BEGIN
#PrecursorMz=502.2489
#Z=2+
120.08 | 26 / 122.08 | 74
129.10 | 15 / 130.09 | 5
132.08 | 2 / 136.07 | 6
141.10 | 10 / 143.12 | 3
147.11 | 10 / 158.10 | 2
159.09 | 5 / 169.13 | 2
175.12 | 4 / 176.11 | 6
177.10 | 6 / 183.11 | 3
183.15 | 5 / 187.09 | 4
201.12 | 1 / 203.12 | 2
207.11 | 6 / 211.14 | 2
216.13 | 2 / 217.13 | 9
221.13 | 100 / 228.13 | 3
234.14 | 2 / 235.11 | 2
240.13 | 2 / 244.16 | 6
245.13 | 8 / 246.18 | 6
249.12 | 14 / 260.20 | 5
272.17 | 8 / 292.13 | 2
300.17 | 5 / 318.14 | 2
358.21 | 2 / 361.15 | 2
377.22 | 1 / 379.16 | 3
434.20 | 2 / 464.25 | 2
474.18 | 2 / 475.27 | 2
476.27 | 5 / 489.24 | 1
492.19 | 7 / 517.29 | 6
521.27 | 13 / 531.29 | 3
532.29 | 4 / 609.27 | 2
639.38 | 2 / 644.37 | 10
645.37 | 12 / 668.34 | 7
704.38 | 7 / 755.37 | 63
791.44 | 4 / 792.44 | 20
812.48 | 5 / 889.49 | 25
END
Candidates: {"TFSFGSMVK": "firm"}
Mods: none | Calculated monoisotopic mass: 1002.4845 Da | Error: -1.2 ppm | Bonds covered: 7 of 8 | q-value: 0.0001 | Residues the ladder does not order: T1-F2
Annotated peaks: {"120.08": "immonium F", "129.10": "y1-H2O", "130.09": "y1-NH3", "147.11": "y1", "207.11": "int(FS-CO)", "221.13": "a2", "235.11": "int(FS)", "246.18": "y2", "249.12": "b2", "292.13": "int(SFG)", "318.14": "b3-H2O", "377.22": "y3", "379.16": "int(SFGS)", "464.25": "y4", "521.27": "y5", "609.27": "b6-H2O", "668.34": "y6", "755.37": "y7"}

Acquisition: The origin of the sample is Arabidopsis thaliana. Conditions of this sample: strain: Col-0; extract: anti-YFP co-immunoprecipitate. Peptides were generated by digestion with trypsin. The instrument in this experiment was Q Exactive. The peak lists were processed by MaxQuant, which moves fragments of known charge to their 1+ m/z.